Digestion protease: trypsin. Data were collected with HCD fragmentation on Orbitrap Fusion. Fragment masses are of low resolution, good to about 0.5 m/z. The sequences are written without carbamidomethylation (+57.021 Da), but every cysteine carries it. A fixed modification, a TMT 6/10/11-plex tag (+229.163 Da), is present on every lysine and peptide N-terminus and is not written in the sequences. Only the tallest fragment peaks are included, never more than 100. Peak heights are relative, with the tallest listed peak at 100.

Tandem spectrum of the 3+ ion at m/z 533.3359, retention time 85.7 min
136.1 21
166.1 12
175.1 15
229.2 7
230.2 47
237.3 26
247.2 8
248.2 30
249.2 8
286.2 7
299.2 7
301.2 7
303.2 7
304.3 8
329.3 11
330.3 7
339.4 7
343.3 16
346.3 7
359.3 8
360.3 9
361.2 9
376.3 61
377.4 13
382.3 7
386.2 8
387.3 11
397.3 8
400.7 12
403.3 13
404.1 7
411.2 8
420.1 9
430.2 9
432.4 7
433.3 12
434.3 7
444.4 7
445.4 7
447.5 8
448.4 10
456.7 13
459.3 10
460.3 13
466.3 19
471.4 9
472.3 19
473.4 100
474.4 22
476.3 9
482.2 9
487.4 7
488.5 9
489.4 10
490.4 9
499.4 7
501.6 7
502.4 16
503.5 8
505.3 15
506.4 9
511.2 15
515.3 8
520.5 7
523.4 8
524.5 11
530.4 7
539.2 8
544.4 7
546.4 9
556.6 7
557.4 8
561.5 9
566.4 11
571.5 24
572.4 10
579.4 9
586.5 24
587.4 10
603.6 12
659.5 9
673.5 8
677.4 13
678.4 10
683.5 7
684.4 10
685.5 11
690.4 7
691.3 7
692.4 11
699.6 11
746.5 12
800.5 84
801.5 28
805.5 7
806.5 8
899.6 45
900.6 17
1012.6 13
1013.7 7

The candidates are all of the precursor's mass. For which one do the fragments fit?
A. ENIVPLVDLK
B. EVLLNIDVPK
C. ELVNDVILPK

C
How many b and y ions does each candidate match? 9 for A, 9 for B and 12 for C.

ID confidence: 99%
Peaks accounted for:
- 376.3: y_1+
- 377.4: y_1+ isotope
- 400.7: b_5++
- 444.4: a_2+
- 472.3: b_2+
- 473.4: y_2+
- 474.4: y_2+ isotope
- 571.5: b_3+
- 572.4: b_3+ isotope
- 586.5: y_3+
- 587.4: y_3+ isotope
- 685.5: b_4+
- 699.6: y_4+
- 800.5: b_5+
- 801.5: b_5+ isotope
- 899.6: b_6+
- 900.6: b_6+ isotope
- 1012.6: b_7+
- 1013.7: b_7+ isotope